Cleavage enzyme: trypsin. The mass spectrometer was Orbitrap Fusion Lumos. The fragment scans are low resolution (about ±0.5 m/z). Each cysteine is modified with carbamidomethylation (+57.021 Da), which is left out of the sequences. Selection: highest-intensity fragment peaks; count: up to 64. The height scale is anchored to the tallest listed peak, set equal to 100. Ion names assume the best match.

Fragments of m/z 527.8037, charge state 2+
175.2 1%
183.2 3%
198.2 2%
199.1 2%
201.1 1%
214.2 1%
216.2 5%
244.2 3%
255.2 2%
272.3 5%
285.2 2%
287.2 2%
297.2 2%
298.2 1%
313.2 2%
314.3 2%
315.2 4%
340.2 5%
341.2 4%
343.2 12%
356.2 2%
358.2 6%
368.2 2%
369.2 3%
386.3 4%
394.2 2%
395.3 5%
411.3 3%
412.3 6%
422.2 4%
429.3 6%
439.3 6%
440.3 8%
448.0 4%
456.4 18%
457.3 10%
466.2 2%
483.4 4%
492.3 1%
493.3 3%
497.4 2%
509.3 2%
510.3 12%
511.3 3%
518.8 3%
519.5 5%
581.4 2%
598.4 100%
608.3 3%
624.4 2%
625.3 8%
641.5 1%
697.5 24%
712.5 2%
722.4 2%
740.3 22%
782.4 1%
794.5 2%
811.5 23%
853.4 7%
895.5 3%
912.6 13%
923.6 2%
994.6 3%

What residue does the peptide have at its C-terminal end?
Arginine (R)

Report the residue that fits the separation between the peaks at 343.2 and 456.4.
The match is leucine or isoleucine (L/I): gap 113.2, residue mass 113.1.

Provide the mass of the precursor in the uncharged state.
1053.593 Da; that is (m/z − 1.00728) times 2.

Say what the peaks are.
{"175.2": "y_1", "272.3": "y_2", "343.2": "y_3", "456.4": "y_4", "598.4": "y_6", "697.5": "y_7", "811.5": "y_8", "912.6": "y_9", "244.2": "b_3", "358.2": "b_4", "712.5": "b_8", "895.5": "y_9-NH3", "340.2": "b_4-H2O", "440.3": "b_5-NH3", "216.2": "a_3", "429.3": "a_5", "510.3": "b_6-H2O or y_5-NH3", "518.8": "precursor-H2O^2"}

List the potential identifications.
1. AATNVAALAPR | firm

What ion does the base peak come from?
That's y_6 at m/z 598.4, in other words the last 6 residues (AALAPR), charge 1+.

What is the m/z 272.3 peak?
m/z 272.3 represents y_2, namely the last 2 residues (PR), charge 1+.

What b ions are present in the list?
b3, b4 and b8.

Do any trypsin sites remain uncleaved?
There are none.